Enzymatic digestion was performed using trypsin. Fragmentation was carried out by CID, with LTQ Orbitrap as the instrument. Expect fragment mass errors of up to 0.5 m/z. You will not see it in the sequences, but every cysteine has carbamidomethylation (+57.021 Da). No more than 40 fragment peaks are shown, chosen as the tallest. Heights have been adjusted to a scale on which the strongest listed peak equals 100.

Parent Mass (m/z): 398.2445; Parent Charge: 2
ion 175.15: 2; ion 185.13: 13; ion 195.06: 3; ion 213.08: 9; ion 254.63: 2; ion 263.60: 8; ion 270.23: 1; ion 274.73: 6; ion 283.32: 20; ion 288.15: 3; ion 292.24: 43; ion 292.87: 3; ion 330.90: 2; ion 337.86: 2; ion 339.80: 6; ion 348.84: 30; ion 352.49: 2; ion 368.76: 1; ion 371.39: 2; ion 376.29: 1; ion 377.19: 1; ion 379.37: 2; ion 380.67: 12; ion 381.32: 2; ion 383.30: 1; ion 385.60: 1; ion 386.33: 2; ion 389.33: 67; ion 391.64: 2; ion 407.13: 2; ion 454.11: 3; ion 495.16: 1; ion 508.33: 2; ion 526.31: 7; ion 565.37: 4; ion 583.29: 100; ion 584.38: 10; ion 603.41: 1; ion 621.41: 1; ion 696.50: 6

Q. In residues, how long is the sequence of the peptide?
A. It has 7 residues.

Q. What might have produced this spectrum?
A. VLGHTLR
How sure: firm, 99%

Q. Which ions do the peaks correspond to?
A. 583.29 = y5, 292.24 = y5^2, 348.84 = y6^2, 283.32 = y5-H2O^2, 185.13 = a2, 584.38 = y5 isotope, 213.08 = b2, 263.60 = y4^2, 526.31 = y4, 696.50 = y6, 565.37 = y5-H2O, 288.15 = y2, 195.06 = b2-H2O, 175.15 = y1, 371.39 = y3-H2O

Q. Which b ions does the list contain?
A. b2.

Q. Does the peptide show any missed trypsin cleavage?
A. None were missed.

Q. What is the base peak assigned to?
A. m/z 583.29 is identified as y5, representing the last 5 residues (GHTLR), charge 1+.